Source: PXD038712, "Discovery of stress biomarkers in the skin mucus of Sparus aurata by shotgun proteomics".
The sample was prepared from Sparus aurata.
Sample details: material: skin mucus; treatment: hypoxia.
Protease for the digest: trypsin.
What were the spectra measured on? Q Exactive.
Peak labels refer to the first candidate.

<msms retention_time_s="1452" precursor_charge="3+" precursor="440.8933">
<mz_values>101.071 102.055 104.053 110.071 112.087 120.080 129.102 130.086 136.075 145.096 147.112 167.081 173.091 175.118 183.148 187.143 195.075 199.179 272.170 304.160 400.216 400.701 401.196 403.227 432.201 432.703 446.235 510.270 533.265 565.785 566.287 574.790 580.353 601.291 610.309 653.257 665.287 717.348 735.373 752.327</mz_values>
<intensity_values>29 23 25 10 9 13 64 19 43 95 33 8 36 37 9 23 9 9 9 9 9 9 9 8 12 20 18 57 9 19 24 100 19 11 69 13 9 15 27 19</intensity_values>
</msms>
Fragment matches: immonium Q at 101.071; immonium E at 102.055; immonium R-NH3 at 112.087; immonium F at 120.080; a2 at 145.096; b2 at 173.091; y1 at 175.118; y9++ at 510.270; y10-H2O++ at 565.785; y10-H2O++ isotope at 566.287; y10++ at 574.790; y11++ at 610.309; y7 at 735.373
Candidate: TAEQRPTGGFTR (99%)
Modifications: none
Molecular formula: C55H89N19O19
Calculated monoisotopic mass: 1319.6582 Da
Matched intensity: 54%
Bond coverage: 5 of 11
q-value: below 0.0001
Source protein: Interleukin 16 (IL16, A0A671TQB0)
Precursor neutral mass: 1319.658 Da
Order taken from the database: Q4-R5, P6-T11